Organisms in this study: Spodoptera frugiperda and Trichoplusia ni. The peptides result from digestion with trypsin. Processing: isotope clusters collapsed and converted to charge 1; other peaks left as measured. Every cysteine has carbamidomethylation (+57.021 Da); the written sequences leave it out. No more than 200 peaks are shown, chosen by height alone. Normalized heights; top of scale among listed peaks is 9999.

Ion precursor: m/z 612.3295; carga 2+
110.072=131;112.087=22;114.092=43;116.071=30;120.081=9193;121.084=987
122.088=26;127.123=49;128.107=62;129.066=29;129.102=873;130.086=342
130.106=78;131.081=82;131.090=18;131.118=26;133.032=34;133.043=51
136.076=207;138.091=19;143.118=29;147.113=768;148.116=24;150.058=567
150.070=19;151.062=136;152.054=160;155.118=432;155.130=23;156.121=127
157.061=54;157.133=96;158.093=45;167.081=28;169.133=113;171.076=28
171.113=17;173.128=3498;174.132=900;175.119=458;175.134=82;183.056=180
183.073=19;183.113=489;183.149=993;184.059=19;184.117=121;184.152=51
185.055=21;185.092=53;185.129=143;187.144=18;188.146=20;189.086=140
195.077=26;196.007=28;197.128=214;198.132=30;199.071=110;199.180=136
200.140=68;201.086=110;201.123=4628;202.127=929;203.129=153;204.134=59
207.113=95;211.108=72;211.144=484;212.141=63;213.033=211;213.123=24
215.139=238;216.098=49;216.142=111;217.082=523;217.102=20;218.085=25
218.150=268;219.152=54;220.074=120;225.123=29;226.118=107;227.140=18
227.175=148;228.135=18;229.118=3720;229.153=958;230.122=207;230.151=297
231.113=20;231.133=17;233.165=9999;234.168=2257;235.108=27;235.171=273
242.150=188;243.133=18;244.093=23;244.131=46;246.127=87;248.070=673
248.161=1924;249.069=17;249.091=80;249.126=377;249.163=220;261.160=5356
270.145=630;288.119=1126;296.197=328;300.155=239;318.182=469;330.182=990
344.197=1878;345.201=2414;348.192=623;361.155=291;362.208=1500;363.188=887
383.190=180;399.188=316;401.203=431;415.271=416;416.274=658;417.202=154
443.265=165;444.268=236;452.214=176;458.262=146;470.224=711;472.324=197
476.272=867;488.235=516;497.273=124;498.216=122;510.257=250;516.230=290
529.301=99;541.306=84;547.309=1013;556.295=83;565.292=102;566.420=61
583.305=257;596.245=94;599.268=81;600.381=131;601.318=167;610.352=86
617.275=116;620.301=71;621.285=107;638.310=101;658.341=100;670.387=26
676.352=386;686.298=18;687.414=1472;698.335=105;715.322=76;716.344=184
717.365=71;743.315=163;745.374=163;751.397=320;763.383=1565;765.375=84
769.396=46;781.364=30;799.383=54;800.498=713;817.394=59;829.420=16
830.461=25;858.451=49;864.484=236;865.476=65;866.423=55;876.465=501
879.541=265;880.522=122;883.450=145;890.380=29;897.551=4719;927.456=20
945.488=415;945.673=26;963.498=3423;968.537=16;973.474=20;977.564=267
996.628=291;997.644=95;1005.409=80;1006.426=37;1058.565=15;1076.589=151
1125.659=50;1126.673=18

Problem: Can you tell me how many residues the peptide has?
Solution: It has 11 residues.

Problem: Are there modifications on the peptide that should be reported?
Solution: None.

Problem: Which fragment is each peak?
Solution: y1 +K (147.113), y2 +T (248.161), y3 +D (363.188), y4 +L (476.272), y5 +A (547.309), y6 +E (676.352), y7 +S (763.383), y8 +L (876.465), y9 +S (963.498), y10 +I (1076.589), b2 +FI (261.160), b3 +S (348.192), y1-H2O (129.102), y1-NH3 (130.086), y2-H2O (230.151), y2-NH3 (231.133), y4-H2O (458.262), y5-H2O (529.301), y6-H2O (658.341), y7-H2O (745.374), y8-H2O (858.451), y9-H2O (945.488), y10-H2O (1058.565), b3-H2O (330.182), b4-H2O (443.265), a2 (233.165), internal AL-CO (157.133), internal IS-CO (173.128), internal IS-H2O (183.113), internal AL (185.129), internal SE-CO (189.086), internal SE-H2O (199.071), internal EA (201.086), internal IS (201.123), internal SE (217.082), internal LD (229.118), internal SEA (288.119), internal ALD (300.155), internal LSEA (401.203), Imm-F (120.081), Imm-F isotope (121.084), Imm-F 2nd isotope (122.088), y1-H2O isotope (130.106), y1-NH3 isotope (131.090), y1 isotope (148.116), internal IS-CO isotope (174.132), internal IS-CO 2nd isotope (175.134), internal IS-H2O isotope (184.117), internal IS isotope (202.127), internal IS 2nd isotope (203.129), internal SE isotope (218.085), internal LD isotope (230.122), a2 isotope (234.168), a2 2nd isotope (235.171)

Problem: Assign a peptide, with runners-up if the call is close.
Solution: FISLSEALDTK [99%]

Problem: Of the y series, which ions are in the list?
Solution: y1, y2, y3, y4, y5, y6, y7, y8, y9 and y10.